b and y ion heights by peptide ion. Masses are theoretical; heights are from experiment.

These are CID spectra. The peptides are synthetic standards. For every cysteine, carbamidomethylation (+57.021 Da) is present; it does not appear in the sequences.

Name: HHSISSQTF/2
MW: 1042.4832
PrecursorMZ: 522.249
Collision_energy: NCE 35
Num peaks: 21
166.086 4 y1
238.124 1 b4++
267.134 26 y2
275.125 6 b2
281.640 1 b5++
325.156 1 b6++
362.157 1 b3
389.186 11 b7++
395.193 2 y3
439.709 100 b8++
453.719 1 y8++
475.241 8 b4
482.225 6 y4
562.273 6 b5
569.257 4 y5
649.305 4 b6
682.341 2 y6
769.373 3 y7
777.364 36 b7
878.411 6 b8
906.432 1 y8

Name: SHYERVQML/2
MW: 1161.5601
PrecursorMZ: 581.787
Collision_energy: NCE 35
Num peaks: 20
225.098 46 b2
259.106 1 b4++
263.142 11 y2
337.156 2 b5++
386.690 1 b6++
388.162 18 b3
388.210 18 y6++
391.201 3 y3
450.720 78 b7++
490.269 4 y4
516.240 100 b8++
517.204 37 b4
538.271 27 y8++
646.370 10 y5
673.305 5 b5
772.374 16 b6
775.413 26 y6
900.432 23 b7
938.476 93 y7
1031.473 3 b8

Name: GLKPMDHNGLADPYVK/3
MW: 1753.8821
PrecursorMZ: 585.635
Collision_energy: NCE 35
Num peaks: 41
171.113 1 b2
205.126 1 y3++
246.181 2 y2
264.154 1 b5++
299.208 2 b3
311.166 1 y5++
390.197 7 b7++
396.261 2 b4
403.226 11 y7++
409.245 2 y3
431.737 2 y8++
447.219 21 b8++
475.729 7 b9++
488.759 5 y9++
506.297 86 y4
527.301 4 b5
532.271 23 b10++
557.288 17 y10++
614.801 5 y11++
621.324 8 y5
625.303 100 b12++
642.328 7 b6
673.830 4 b13++
680.322 4 y12++
692.361 19 y6
728.848 48 y13++
755.361 11 b14++
779.387 6 b7
804.896 9 b15++
805.445 9 y7
849.438 9 y15++
862.467 12 y8
893.430 1 b8
950.451 1 b9
976.510 5 y9
1063.535 1 b10
1113.569 1 y10
1134.572 1 b11
1228.596 1 y11
1249.599 1 b12
1359.636 1 y12